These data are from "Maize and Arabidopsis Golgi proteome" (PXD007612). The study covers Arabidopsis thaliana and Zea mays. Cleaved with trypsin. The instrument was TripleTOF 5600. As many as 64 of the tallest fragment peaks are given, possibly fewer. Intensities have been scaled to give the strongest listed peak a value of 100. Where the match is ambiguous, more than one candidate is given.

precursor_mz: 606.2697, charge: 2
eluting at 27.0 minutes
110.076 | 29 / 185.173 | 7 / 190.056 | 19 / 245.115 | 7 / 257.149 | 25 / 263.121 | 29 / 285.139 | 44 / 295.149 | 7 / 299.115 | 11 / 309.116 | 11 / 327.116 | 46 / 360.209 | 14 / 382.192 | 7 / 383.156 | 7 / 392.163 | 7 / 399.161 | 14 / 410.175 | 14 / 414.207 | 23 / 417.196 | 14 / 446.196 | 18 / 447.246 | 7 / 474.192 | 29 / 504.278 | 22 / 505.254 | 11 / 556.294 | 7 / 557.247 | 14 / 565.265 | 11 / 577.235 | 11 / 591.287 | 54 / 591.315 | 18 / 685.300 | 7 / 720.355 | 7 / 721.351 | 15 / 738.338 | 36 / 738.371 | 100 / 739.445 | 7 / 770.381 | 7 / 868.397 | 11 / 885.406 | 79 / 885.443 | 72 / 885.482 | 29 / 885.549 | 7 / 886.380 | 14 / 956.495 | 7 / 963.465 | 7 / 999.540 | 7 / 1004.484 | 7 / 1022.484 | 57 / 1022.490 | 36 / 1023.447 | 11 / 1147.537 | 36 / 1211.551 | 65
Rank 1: [Acetyl]-M[Oxidation]HFFSGSGGAR
Confidence in the match: 99%
Modified residues: acetylation on the N-terminus and oxidation on M1
Elemental formula: C52H74N16O16S
Precursor error: +4.9 ppm
Explained intensity: 45%
Measured neutral mass: 1210.525 Da
Order taken from the database: S5-G6, G8-R11
Marked peaks: b(1) 190.06, b(2)-CH4SO 263.12, a(2) 299.12, b(2)-H2O 309.12, b(2) 327.12, y(4) 360.21, b(6)(2+) 383.16, a(3) 446.20, y(5) 447.25, b(3) 474.19, y(7) 591.29, y(8)-H2O 720.36, y(8)-NH3 721.35, y(8) 738.34, y(9)-NH3 868.40, y(9) 885.41, y(10)-H2O 1004.48, y(10) 1022.48, p 1211.55